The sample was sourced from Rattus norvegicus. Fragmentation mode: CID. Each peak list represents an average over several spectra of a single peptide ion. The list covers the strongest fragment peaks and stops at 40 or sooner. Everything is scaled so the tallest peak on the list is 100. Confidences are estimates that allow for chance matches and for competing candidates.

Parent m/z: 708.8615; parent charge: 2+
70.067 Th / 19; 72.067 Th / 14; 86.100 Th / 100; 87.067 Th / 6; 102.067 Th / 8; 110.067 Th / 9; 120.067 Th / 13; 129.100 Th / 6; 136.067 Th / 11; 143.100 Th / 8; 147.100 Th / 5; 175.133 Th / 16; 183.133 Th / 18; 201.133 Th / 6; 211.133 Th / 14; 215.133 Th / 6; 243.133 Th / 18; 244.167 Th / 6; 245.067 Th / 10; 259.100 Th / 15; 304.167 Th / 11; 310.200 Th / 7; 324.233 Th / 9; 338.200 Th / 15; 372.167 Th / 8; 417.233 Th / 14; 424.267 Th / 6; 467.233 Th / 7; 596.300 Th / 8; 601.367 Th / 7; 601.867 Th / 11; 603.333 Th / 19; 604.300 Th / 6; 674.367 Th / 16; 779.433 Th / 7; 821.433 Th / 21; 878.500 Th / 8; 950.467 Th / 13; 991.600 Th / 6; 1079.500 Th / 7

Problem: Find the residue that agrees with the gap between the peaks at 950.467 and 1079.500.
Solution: Subtraction gives 129.033, which matches the residue mass of glutamate (E) (129.043).

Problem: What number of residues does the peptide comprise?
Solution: It contains 11 residues.

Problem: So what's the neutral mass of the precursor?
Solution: 1415.708 Da; that is (m/z − 1.00728) times 2.

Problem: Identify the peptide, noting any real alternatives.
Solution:
1. Q(pyro)LLEEFAWLER [0.99]

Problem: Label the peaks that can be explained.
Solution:
821.43	y6
603.33	y4
674.37	y5
338.20	b3
417.23	y3
950.47	y7
304.17	y2
596.30	b5
1079.50	y8
467.23	b4

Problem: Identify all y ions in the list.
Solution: y2, y3, y4, y5, y6, y7 and y8.

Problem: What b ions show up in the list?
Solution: b3, b4 and b5.

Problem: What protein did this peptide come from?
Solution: Xaa-Pro aminopeptidase 2 (Xpnpep2, Q99MA2), residues 633 to 643.